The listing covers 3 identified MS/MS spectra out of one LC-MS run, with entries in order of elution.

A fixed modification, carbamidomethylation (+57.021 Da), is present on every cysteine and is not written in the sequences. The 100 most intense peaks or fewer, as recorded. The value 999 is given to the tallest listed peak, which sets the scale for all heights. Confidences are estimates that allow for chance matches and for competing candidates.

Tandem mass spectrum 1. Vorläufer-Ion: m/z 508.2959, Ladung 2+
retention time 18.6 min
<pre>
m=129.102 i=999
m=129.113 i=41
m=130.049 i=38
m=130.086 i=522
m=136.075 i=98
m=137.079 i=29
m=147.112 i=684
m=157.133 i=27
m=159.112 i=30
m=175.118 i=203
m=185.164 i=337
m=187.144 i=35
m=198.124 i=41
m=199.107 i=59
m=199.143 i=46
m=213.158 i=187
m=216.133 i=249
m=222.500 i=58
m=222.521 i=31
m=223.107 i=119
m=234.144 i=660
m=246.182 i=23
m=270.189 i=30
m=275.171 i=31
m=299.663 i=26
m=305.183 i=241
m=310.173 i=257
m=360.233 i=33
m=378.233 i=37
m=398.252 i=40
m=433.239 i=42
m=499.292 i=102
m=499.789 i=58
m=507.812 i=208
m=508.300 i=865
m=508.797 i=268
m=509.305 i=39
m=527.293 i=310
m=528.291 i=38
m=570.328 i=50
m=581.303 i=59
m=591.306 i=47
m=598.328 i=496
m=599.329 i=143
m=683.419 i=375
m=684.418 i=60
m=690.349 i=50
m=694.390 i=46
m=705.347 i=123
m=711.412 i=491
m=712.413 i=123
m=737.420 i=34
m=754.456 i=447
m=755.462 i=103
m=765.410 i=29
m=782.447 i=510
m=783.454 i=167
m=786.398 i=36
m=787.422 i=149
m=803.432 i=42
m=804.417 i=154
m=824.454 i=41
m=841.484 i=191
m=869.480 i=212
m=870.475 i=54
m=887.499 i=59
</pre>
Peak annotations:
  129.102 y1-18
  129.113 a1
  130.086 y1-17
  147.112 y1
  216.133 y2-18
  234.144 y2
  270.189 b2
  305.183 y3
  398.252 b3
  499.292 p-18^2
  499.789 p-18^2 isotope
  508.300 p^2
  508.797 p^2 isotope
  527.293 b4
  528.291 b4 isotope
  581.303 b5-17
  598.328 b5
  599.329 b5 isotope
  683.419 a6
  684.418 a6 isotope
  694.390 b6-17
  711.412 b6
  712.413 b6 isotope
  754.456 a7
  755.462 a7 isotope
  782.447 b7
  783.454 b7 isotope
  841.484 a8
  869.480 b8
Rank 1: RLQEALASK, probability 99%

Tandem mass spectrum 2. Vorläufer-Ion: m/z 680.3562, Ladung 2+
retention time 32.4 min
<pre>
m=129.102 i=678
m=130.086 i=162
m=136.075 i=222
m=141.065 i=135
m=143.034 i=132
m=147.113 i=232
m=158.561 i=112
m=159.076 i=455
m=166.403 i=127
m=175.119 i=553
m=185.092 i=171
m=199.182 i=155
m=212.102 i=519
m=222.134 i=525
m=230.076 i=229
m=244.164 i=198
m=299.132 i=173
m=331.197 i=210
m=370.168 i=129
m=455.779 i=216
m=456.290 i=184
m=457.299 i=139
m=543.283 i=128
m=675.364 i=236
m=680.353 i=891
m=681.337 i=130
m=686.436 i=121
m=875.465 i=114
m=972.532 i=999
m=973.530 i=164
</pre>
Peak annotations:
  129.102 y1-18
  130.086 y1-17
  141.065 b2-18
  147.113 y1
  159.076 b2
  185.092 int. PS
  212.102 b3-18
  244.164 y2
  331.197 y3
  370.168 b5-18
  675.364 y7
  680.353 p^2
  972.532 y10
  973.530 y10 isotope
Rank 1: ASAGTPSLSTGVSPK, probability 90%

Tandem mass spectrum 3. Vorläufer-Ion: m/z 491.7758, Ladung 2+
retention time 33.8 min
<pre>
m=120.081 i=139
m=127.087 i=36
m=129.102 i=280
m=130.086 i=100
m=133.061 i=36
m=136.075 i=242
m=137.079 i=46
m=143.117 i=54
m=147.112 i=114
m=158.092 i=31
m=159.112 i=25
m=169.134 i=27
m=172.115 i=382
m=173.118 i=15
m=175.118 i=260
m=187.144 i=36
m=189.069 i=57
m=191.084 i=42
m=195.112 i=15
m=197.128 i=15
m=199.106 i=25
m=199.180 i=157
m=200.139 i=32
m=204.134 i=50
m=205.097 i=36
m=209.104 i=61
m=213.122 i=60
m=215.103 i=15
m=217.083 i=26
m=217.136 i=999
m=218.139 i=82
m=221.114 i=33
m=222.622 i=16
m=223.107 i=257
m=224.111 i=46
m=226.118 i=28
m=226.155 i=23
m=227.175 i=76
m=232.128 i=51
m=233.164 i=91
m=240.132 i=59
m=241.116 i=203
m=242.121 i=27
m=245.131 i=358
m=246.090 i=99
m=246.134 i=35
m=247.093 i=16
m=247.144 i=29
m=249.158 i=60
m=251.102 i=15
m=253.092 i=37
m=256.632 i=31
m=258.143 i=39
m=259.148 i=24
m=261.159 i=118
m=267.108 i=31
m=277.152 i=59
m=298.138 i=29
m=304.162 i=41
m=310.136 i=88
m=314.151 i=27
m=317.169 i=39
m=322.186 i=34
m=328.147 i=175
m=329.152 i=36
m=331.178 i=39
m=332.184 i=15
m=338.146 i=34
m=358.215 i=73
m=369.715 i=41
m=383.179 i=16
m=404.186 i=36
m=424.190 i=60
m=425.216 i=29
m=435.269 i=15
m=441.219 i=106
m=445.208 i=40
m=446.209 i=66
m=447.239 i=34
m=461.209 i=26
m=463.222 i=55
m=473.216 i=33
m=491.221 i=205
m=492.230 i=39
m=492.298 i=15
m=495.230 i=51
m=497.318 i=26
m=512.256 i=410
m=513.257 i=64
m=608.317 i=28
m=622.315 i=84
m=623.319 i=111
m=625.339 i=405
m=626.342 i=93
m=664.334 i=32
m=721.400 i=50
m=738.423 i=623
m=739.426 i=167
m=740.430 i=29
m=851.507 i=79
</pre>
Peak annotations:
  158.092 y1-17
  175.118 y1
  199.180 int. IL-28
  209.104 int. AH
  217.136 a2
  218.139 a2 isotope
  227.175 int. IL
  245.131 b2
  246.134 b2 isotope
  256.632 y4^2
  267.108 int. HE
  304.162 y2
  322.186 int. LAH
  338.146 int. AHE
  358.215 b3
  369.715 y6^2
  424.190 y3-17
  435.269 int. LLAH
  441.219 y3
  495.230 y4-17
  512.256 y4
  513.257 y4 isotope
  608.317 y5-17
  625.339 y5
  626.342 y5 isotope
  721.400 y6-17
  738.423 y6
  739.426 y6 isotope
  740.430 y6 2nd isotope
  851.507 y7
Rank 1: MILLAHER, probability 99%

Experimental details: The sample was prepared from Mus musculus. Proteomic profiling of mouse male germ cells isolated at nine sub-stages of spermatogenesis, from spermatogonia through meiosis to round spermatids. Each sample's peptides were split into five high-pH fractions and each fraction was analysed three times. Sample details: material: male germ cells; fraction: fraction 3. Enzyme used for proteolysis: trypsin. These are HCD spectra acquired on Q Exactive HF.